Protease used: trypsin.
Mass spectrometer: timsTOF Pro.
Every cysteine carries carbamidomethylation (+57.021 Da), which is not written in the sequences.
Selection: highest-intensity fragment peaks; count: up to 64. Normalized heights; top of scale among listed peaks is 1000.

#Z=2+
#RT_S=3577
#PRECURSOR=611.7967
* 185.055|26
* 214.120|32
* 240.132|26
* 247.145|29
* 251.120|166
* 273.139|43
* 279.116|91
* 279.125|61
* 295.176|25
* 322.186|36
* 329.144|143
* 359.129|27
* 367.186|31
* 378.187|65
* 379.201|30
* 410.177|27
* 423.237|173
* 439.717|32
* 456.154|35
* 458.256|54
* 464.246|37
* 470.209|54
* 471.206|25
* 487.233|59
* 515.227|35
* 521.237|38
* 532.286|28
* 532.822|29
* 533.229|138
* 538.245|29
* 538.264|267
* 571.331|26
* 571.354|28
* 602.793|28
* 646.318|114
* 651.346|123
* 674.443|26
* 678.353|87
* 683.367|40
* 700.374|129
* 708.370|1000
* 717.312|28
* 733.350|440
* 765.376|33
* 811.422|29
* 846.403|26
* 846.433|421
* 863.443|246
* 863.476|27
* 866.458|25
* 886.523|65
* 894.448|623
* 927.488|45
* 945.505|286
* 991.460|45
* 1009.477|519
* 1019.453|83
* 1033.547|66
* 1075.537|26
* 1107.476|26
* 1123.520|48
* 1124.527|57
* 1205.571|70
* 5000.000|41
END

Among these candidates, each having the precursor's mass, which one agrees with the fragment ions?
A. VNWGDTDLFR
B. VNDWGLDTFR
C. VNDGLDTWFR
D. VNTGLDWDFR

The answer is B, VNDWGLDTFR.

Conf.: very strong, 99%
Annotation: 214.120 is b2 | 322.186 is y2 | 329.144 is b3 | 423.237 is y3 | 487.233 is a4 | 515.227 is b4 | 521.237 is y4-NH3 | 538.264 is y4 | 602.793 is parent-H2O 2+ | 651.346 is y5 | 708.370 is y6 | 894.448 is y7 | 991.460 is y8-H2O | 1009.477 is y8 | 1123.520 is y9 | 1124.527 is y9 isotope